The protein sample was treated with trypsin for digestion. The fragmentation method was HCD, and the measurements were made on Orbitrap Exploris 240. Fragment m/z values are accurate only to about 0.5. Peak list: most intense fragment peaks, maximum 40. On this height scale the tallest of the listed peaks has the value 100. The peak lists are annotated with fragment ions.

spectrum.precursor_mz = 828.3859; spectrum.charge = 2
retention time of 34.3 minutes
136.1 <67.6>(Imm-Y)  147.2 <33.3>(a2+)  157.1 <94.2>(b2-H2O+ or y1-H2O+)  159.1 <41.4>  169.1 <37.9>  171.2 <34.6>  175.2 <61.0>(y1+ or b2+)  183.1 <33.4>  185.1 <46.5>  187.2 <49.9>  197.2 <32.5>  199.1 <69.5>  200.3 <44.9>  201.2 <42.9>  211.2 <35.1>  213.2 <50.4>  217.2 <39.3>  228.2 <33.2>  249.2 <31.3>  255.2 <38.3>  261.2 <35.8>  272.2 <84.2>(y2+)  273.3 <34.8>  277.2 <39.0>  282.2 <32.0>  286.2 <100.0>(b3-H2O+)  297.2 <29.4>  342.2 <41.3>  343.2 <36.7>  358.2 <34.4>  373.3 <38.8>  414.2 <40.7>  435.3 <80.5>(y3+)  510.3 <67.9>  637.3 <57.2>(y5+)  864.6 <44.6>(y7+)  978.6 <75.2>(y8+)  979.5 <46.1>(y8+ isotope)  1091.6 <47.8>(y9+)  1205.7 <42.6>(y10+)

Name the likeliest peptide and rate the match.
* SSEFNLNNISDYPR: 99%

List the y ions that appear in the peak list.
y2, y3, y5, y7, y8, y9 and y10.

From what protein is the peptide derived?
Zinc phosphodiesterase ELAC protein 2 (LOC726874, A0A7M7SP16), residues 457 to 470.